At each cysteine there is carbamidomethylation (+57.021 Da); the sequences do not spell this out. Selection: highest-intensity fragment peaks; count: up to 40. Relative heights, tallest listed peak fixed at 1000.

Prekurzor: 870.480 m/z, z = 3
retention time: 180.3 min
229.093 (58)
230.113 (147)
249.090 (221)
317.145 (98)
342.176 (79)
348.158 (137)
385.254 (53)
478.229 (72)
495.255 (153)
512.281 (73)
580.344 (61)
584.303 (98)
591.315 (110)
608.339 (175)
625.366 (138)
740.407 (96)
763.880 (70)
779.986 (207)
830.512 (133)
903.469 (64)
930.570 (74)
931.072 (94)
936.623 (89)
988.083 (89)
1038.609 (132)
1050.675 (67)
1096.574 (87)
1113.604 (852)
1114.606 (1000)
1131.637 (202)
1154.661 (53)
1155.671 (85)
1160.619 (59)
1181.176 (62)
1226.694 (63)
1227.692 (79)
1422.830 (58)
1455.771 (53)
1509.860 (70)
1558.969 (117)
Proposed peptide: M[Oxidation]TVGETDSLTPAQLVNPKPLVAAIK
Confidence in the match: good
Alternatives: none found
Mods: oxidation on M1; Elemental formula: C115H197N29O37S; Share of listed intensity explained: 29%; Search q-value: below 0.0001
Ion assignments:
229.093 (58) ?
230.113 (147) ?
249.090 (221) b2
317.145 (98) ?
342.176 (79) ?
348.158 (137) b3
385.254 (53) ?
478.229 (72) ?
495.255 (153) ?
512.281 (73) ?
580.344 (61) ?
584.303 (98) ?
591.315 (110) ?
608.339 (175) ?
625.366 (138) ?
740.407 (96) ?
763.880 (70) ?
779.986 (207) y15^2
830.512 (133) y16^2
903.469 (64) ?
930.570 (74) y18^2
931.072 (94) y18^2 M+1
936.623 (89) y9
988.083 (89) y19^2
1038.609 (132) y20^2
1050.675 (67) y10
1096.574 (87) ?
1113.604 (852) ?
1114.606 (1000) ?
1131.637 (202) y22^2
1154.661 (53) ?
1155.671 (85) ?
1160.619 (59) ?
1181.176 (62) y23^2
1226.694 (63) ?
1227.692 (79) ?
1422.830 (58) ?
1455.771 (53) ?
1509.860 (70) ?
1558.969 (117) y15

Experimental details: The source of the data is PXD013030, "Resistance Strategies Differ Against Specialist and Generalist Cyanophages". Sample conditions: organism: Synechococcus; treatment: cyanophage infection. Peptides were generated by digestion with trypsin. Precursors were fragmented using HCD; instrument: Q Exactive.